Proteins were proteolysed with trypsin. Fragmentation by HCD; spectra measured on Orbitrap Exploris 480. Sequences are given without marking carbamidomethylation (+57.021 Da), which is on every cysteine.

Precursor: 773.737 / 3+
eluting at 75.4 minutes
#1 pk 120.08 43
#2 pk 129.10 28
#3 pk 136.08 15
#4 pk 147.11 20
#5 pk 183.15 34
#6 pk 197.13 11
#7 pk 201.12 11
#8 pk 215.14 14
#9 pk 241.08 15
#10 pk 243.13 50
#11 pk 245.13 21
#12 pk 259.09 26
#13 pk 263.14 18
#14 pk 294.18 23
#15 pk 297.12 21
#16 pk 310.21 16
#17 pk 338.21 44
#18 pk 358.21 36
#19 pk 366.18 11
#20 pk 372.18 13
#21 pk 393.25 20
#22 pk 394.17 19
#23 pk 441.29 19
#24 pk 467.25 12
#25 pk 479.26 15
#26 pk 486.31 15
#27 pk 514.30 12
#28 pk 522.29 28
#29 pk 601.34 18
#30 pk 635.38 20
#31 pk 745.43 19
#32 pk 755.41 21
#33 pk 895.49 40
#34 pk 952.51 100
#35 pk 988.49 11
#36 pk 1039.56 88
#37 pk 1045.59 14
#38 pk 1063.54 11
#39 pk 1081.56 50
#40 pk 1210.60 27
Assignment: M(+15.99)LEPIQGEGGVFPLEVEFLAK
Match probability: 25%
Next best: MLEP(+15.99)IQGEGGVFPLEVEFLAK 10%; something unlisted 65%
Positional isomers that this scan does not fully resolve.
Marked peaks, taking the likeliest candidate:
- immonium F, 120.08
- y1-H2O, 129.10
- y1, 147.11
- b2-CH4SO, 197.13
- y2-NH3, 201.12
- y9-H2O^2+, 514.30
- y9, 1045.59
- b11-CH4SO, 1063.54